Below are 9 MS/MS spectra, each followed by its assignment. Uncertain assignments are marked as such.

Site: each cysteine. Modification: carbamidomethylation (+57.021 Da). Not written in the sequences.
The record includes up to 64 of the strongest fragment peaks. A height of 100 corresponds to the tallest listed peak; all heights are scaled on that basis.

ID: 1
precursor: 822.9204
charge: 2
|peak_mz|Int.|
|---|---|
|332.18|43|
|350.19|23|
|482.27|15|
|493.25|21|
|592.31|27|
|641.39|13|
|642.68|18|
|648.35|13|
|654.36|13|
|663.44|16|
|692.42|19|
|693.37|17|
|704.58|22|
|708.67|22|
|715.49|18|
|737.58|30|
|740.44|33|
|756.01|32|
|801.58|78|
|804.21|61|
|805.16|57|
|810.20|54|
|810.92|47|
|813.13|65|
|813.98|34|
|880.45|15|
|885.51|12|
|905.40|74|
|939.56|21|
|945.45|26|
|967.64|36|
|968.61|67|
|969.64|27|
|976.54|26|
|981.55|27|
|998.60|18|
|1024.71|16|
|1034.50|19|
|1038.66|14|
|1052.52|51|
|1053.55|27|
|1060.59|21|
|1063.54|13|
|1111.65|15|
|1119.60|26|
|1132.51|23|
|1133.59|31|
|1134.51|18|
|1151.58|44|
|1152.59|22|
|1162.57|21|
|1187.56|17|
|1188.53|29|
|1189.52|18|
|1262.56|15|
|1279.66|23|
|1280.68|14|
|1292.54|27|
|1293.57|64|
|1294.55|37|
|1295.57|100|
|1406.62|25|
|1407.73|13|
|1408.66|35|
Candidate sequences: {"HVIPMNPNTDDLFK[+4.0251]": "55%", "other": "45%"}
Precursor neutral mass: 1643.826 Da
Assigned peaks:
332.18	b3-H2O
350.19	b3
641.39	y5
648.35	y11²⁺
692.42	b6
885.51	b8-H2O
1119.60	b10
1295.57	y11
1408.66	y12

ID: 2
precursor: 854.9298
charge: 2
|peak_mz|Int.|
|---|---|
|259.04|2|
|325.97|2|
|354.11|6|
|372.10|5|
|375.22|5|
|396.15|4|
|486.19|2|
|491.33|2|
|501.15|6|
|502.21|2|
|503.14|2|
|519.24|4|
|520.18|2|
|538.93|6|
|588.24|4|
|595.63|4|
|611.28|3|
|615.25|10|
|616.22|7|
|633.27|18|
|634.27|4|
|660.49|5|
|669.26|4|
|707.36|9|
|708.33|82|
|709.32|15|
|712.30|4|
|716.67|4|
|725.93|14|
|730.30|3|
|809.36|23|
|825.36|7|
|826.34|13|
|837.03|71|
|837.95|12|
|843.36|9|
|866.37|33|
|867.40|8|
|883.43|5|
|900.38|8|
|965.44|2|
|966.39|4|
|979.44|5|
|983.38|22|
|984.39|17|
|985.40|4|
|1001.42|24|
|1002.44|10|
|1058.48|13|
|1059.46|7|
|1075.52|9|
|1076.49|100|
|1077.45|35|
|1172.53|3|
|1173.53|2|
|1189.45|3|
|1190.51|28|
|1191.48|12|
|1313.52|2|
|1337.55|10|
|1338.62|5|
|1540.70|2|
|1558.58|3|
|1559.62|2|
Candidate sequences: {"EEIFNPLGTPSQNMK[+4.0251]": "99%"}
Molecular formula: C74H113[2H]4N19O25S; Calculated monoisotopic mass: 1707.8440 Da; Precursor mass error: +0.6 ppm; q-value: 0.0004; Precursor neutral mass: 1707.845 Da
Assigned peaks:
259.04	b2
354.11	b3-H2O
372.10	b3
396.15	y3
501.15	b4-H2O
502.21	b4-H2O isotope
519.24	b4
538.93	y10²⁺
611.28	y5
615.25	b5-H2O
633.27	b5
634.27	b5 isotope
669.26	y12²⁺
708.33	y6
709.32	y6 isotope
712.30	b6-H2O
725.93	y13²⁺
730.30	b6
809.36	y7
825.36	b7-H2O
826.34	b7-NH3
843.36	b7
866.37	y8
867.40	y8 isotope
883.43	b8-NH3
900.38	b8
979.44	y9
983.38	b9-H2O
1001.42	b9
1002.44	b9 isotope
1058.48	y10-H2O
1076.49	y10
1077.45	y10 isotope
1172.53	y11-H2O
1190.51	y11
1191.48	y11 isotope
1313.52	b12
1337.55	y12
1338.62	y12 isotope
1540.70	b14-H2O
1558.58	b14
1559.62	b14 isotope

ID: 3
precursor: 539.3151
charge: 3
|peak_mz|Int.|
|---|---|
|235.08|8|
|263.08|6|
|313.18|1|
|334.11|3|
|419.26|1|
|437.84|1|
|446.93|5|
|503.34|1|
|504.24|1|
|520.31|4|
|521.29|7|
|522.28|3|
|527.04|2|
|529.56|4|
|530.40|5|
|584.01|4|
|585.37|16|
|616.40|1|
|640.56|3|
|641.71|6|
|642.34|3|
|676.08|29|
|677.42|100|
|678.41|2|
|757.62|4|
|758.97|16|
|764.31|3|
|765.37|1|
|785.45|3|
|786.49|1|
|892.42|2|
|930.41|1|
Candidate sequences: {"VYALPEDLVEVK[+8.0142]PK[+8.0142]": "90%"}
Molecular formula: C63[13C]12H122N12[15N]4O22; Calculated monoisotopic mass: 1614.9204 Da; Precursor mass error: +1.9 ppm; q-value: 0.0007; Precursor neutral mass: 1614.923 Da
Assigned peaks:
235.08	a2 or y2-NH3
263.08	b2
334.11	b3
585.37	y10²⁺
641.71	y11²⁺
677.42	y12²⁺
758.97	y13²⁺

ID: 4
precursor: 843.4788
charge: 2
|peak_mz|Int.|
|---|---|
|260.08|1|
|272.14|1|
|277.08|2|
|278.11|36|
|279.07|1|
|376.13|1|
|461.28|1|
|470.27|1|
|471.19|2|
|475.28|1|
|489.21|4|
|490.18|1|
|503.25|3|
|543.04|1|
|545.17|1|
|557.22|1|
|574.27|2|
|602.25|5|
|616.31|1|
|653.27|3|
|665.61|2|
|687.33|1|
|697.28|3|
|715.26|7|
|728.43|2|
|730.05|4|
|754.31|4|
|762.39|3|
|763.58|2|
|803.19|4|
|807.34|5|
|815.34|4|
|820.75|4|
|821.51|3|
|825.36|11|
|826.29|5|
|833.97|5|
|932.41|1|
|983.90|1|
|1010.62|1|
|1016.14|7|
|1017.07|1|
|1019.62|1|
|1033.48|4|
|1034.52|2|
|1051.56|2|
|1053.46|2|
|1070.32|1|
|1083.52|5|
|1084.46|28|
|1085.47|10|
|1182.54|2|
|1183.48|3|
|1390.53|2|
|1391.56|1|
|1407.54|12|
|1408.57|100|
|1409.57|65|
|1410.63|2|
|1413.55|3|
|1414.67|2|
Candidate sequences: {"IIEFVPTK[+4.0251]TPYDPR[+6.0201]": "99%"}
Molecular formula: C73[13C]6H118[2H]4N18O22; Calculated monoisotopic mass: 1684.9433 Da; Precursor mass error: -0.2 ppm; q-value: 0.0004; Precursor neutral mass: 1684.943 Da
Assigned peaks:
278.11	y2
503.25	b4
602.25	b5
653.27	y5
754.31	y6
1033.48	b9
1034.52	b9 isotope
1084.46	y9
1085.47	y9 isotope
1183.48	y10
1390.53	b12-H2O
1408.57	b12
1409.57	b12 isotope

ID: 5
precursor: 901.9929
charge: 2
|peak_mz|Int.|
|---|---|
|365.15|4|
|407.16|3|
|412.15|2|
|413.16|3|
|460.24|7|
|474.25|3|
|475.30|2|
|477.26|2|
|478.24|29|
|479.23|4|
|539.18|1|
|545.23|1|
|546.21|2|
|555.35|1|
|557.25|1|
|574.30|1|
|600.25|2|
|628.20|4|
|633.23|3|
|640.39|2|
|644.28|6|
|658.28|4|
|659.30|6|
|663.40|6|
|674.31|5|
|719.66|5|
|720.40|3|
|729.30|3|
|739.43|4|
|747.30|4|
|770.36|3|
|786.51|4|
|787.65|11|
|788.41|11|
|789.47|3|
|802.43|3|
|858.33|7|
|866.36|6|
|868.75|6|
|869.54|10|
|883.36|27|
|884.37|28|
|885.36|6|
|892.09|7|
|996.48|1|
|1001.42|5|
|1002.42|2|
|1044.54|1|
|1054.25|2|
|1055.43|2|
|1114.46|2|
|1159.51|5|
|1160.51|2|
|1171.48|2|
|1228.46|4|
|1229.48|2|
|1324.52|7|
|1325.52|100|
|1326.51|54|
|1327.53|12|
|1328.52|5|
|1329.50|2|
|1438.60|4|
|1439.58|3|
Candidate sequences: {"VEK[+8.0142]IPGGIIEDSCVLR[+10.0083]": "99%"}
Molecular formula: C65[13C]12H133N15[15N]6O25S; Calculated monoisotopic mass: 1801.9727 Da; Precursor mass error: -0.8 ppm; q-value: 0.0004; Precursor neutral mass: 1801.971 Da
Assigned peaks:
365.15	b3
460.24	b4-H2O
478.24	b4
479.23	b4 isotope
644.28	y5
663.40	y12²⁺
788.41	y14²⁺
802.43	b8
1001.42	y8
1002.42	y8 isotope
1044.54	b10
1159.51	b11
1160.51	b11 isotope
1325.52	y12
1326.51	y12 isotope
1438.60	y13
1439.58	y13 isotope

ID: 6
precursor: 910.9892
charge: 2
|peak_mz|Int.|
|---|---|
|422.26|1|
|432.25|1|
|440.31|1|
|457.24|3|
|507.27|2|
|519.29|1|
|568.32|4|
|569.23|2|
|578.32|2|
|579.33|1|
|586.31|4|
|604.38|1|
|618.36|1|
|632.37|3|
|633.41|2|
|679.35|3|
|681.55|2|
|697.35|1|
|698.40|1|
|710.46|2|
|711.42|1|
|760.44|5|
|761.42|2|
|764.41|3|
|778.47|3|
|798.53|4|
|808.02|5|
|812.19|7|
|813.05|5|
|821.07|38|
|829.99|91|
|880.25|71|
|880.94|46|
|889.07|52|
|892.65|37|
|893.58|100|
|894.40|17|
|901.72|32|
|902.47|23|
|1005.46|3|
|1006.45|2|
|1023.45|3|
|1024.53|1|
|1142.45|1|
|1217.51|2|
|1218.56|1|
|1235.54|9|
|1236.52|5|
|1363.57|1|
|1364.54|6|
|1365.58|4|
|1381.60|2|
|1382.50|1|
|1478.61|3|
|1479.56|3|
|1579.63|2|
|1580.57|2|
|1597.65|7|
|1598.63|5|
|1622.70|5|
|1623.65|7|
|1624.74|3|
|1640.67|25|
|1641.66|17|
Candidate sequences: {"R[+6.0201]LQSIGTENTEENR[+6.0201]R[+6.0201]": "99%"}
Molecular formula: C53[13C]18H123N27O28; Calculated monoisotopic mass: 1819.9635 Da; Precursor mass error: +0.2 ppm; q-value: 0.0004; Precursor neutral mass: 1819.964 Da
Assigned peaks:
457.24	y3
568.32	y4-H2O
764.41	y13-H2O²⁺
821.07	b14²⁺ or y14-H2O²⁺
829.99	y14²⁺
901.72	precursor-H2O²⁺
1005.46	b9
1006.45	b9 isotope
1235.54	b11
1236.52	b11 isotope
1364.54	b12
1365.58	b12 isotope
1478.61	b13
1479.56	b13 isotope
1622.70	b14-H2O
1623.65	b14-NH3
1624.74	b14-NH3 isotope
1640.67	b14
1641.66	b14 isotope

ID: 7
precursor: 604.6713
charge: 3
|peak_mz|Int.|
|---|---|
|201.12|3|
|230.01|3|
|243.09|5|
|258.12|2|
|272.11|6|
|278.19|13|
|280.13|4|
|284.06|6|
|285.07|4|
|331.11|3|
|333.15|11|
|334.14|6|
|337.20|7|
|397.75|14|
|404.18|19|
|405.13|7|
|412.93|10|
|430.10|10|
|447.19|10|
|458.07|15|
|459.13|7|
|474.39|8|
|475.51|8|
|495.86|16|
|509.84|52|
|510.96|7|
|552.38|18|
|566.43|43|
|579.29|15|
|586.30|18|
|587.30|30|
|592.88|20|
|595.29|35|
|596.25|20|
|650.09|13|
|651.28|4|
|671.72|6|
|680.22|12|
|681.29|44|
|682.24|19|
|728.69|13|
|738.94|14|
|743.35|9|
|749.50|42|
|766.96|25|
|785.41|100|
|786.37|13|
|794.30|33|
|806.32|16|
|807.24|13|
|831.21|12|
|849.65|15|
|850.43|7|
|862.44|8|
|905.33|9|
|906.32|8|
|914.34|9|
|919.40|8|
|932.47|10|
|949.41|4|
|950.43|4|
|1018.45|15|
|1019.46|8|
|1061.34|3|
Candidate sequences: {"VAHALAEGLGVIACIGEK[+4.0251]": "99%"}
Molecular formula: C79H130[2H]4N22O24S; Calculated monoisotopic mass: 1810.9913 Da; Precursor mass error: +0.4 ppm; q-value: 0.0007; Precursor neutral mass: 1810.992 Da
Assigned peaks:
337.20	y3
397.75	y7²⁺
447.19	y8²⁺
509.84	b11²⁺
566.43	b12²⁺
592.88	b13-H2O²⁺
681.29	y6
682.24	y6 isotope
749.50	b8
766.96	b16²⁺
794.30	y7
831.21	b17²⁺
862.44	b9
919.40	b10
1018.45	b11
1019.46	b11 isotope

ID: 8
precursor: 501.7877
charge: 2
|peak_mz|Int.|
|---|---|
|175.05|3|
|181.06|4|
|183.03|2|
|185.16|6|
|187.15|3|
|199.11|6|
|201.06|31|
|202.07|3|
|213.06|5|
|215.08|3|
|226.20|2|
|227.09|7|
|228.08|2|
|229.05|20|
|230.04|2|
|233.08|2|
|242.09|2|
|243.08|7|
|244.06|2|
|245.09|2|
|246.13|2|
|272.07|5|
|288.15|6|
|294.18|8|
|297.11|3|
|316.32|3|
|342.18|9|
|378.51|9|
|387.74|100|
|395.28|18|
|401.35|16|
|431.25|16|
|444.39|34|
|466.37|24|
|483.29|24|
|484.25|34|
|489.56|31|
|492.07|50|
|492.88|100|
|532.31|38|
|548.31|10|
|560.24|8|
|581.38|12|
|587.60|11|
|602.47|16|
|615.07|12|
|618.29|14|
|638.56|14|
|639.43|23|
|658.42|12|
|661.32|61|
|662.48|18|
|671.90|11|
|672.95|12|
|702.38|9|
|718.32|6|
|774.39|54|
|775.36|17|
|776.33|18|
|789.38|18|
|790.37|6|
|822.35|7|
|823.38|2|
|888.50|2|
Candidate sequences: {"DILETHLR[+6.0201]": "99%"}
Molecular formula: C37[13C]6H73N13O14; Calculated monoisotopic mass: 1001.5601 Da; Precursor mass error: +0.7 ppm; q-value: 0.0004; Precursor neutral mass: 1001.561 Da
Assigned peaks:
181.06	y1
201.06	a2
229.05	b2
294.18	y2
342.18	b3
387.74	y6²⁺
431.25	y3
444.39	y7²⁺
492.88	precursor-H2O²⁺
532.31	y4
661.32	y5
662.48	y5 isotope
774.39	y6
775.36	y6 isotope
822.35	b7
823.38	b7 isotope

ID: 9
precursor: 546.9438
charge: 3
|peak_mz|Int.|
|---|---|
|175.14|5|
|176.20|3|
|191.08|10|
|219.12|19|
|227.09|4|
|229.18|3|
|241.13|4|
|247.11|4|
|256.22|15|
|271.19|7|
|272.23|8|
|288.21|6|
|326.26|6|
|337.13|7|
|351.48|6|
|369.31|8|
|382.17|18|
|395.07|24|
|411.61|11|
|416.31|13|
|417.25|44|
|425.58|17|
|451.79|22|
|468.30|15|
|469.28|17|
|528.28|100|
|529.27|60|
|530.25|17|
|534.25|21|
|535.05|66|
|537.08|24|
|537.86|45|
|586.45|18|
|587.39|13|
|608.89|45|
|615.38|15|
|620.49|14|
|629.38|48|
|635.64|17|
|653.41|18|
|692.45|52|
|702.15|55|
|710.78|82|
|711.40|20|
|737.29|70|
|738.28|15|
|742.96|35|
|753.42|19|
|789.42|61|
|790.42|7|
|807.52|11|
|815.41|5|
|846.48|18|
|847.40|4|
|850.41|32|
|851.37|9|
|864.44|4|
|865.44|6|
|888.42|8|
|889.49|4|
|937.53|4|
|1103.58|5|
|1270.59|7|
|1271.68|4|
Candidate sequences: {"AFYPEEISSM[+15.9949]VLTK[+8.0142]": "99%"}
Molecular formula: C68[13C]6H115N13[15N]2O24S; Calculated monoisotopic mass: 1637.8102 Da; Precursor mass error: -0.4 ppm; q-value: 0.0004; Precursor neutral mass: 1637.810 Da
Assigned peaks:
191.08	a2
219.12	b2
256.22	y2
369.31	y3
382.17	b3
395.07	y7²⁺
425.58	b7²⁺
451.79	y8²⁺
468.30	y4
469.28	b8²⁺
586.45	b10²⁺
615.38	y5
620.49	y11-H2O²⁺
629.38	y11²⁺
635.64	b11²⁺
692.45	b12²⁺
710.78	y12²⁺
737.29	b6
738.28	b6 isotope
742.96	b13²⁺
789.42	y7
790.42	y7 isotope
850.41	b7
851.37	b7 isotope
937.53	b8
1270.59	b11
1271.68	b11 isotope

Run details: Species sampled: Homo sapiens. Protease for the digest: trypsin. MS used: LTQ Orbitrap Velos. Fragment tolerance: 0.5 m/z.